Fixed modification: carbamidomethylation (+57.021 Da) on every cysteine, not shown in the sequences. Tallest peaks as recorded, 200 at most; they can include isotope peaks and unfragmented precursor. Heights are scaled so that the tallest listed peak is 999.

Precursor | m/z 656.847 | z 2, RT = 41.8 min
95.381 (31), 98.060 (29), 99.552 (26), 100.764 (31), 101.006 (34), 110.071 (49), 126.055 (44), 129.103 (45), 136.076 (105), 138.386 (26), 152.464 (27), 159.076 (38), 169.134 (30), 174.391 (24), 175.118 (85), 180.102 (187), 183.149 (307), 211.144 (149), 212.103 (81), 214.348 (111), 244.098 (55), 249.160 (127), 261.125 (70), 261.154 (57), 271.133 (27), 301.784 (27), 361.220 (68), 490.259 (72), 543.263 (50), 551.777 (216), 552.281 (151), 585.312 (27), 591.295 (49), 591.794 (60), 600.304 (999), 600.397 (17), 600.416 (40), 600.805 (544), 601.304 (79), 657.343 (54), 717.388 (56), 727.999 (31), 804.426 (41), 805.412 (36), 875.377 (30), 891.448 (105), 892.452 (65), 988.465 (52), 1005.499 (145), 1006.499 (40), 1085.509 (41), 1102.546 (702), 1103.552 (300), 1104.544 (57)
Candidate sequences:
1. IPPNSSNLEVSR	99%
PTMs: none; Molecular formula: C55H93N17O20; Share of listed intensity explained: 76%; Bond coverage: 9 of 11; Protein match: Ermin (Ermn, Q5EBJ4); Taxon: Mus musculus
Assigned peaks: 600.304 -> y11++, 1102.546 -> y10, 600.805 -> y11++ isotope, 183.149 -> a2, 1103.552 -> y10 isotope, 551.777 -> y10++, 552.281 -> y10++ isotope, 211.144 -> b2, 1005.499 -> y9, 891.448 -> y8, 175.118 -> y1, 212.103 -> int(PN), 601.304 -> y11++ 2nd isotope, 490.259 -> y4, 361.220 -> y3, 892.452 -> y8 isotope, 591.794 -> y11-NH3++, 717.388 -> y6, 988.465 -> y9-NH3, 543.263 -> y10-NH3++, 591.295 -> y11-H2O++, 804.426 -> y7, 1085.509 -> y10-NH3, 1006.499 -> y9 isotope, 805.412 -> b8-H2O

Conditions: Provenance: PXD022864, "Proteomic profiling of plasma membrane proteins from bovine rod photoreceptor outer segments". Species listed for the study: Bos taurus and Mus musculus. Sample conditions: material: retina serial section; section number: 1. Digest: trypsin. Note that the data were acquired on Q Exactive HF with HCD fragmentation.